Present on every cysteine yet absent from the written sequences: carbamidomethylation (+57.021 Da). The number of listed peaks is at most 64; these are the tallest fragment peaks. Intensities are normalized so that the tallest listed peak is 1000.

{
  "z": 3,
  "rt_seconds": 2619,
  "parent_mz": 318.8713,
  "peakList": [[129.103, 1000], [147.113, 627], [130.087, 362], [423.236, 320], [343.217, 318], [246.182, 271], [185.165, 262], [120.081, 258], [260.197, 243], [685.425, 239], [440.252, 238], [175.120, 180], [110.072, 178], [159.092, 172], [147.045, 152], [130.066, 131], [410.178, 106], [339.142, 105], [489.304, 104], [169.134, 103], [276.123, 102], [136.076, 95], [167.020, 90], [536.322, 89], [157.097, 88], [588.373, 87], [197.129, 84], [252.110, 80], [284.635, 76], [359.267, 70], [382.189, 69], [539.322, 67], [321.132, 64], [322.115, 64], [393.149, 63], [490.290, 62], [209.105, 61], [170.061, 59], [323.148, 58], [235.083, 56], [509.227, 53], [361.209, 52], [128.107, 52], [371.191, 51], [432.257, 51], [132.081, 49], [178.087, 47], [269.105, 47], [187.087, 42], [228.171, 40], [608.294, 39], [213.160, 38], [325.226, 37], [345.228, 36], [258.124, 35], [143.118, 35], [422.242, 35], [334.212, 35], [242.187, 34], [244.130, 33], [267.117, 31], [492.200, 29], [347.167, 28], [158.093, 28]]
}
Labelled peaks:
ion	m/z
y1-H2O	129.103
y1-NH3	130.087
a2	143.118
y1	147.113
y2-H2O	228.171
a3	242.187
y2	246.182
int PVK	325.226
y6-H2O++	334.212
y6++	343.217
y3	361.209
int PVKD	440.252
y4	489.304
int PVKDV	539.322
y5	588.373
y6	685.425
Peptide call: IGVPVKDVK
How sure: 0.99
Chemical formula: C44H79N11O12
Matched intensity: 45%
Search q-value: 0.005
Neutral mass: 953.592 Da

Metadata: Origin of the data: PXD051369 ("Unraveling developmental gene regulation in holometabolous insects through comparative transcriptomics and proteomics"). Sampled organism(s): Bombyx mori. Conditions of this sample: material: whole animal; time: pupa, day 3 post-pupation; stage: pupa. Protein digestion was performed with trypsin. These are HCD spectra acquired on Orbitrap Exploris 480.